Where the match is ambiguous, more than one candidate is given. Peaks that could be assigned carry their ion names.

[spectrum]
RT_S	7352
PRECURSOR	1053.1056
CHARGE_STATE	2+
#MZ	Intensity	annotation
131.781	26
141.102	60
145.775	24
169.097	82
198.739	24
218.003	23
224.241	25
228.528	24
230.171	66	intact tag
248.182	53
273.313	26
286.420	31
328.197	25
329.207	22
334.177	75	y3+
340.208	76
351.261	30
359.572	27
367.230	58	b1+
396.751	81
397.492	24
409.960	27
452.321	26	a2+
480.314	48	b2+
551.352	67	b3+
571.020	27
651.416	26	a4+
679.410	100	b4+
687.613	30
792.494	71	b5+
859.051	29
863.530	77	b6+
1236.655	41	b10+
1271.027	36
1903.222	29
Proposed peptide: (+229.16)-HIAQLAGNSDLILPVPAF, fairly high, 90%
Chemical formula: C95[13C]4H158N23[15N]O26 | From protein: Gamma-enolase (Eno2, P17183) | Protein's organism: Mus musculus | Neutral mass: 2104.197 Da | Peptide ends: one end was not made by the enzyme | Order not shown by the fragments: G7-D10, L11-V15, P16-F18

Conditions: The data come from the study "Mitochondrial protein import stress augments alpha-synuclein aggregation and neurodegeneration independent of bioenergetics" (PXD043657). The sample derives from Mus musculus. The sample: material: spinal cord, Triton X-100 insoluble fraction; extract: 0.5% Triton X-100 insoluble fraction. Proteolytic enzyme: trypsin. The mass spectrometer used for acquisition was Orbitrap Fusion Lumos.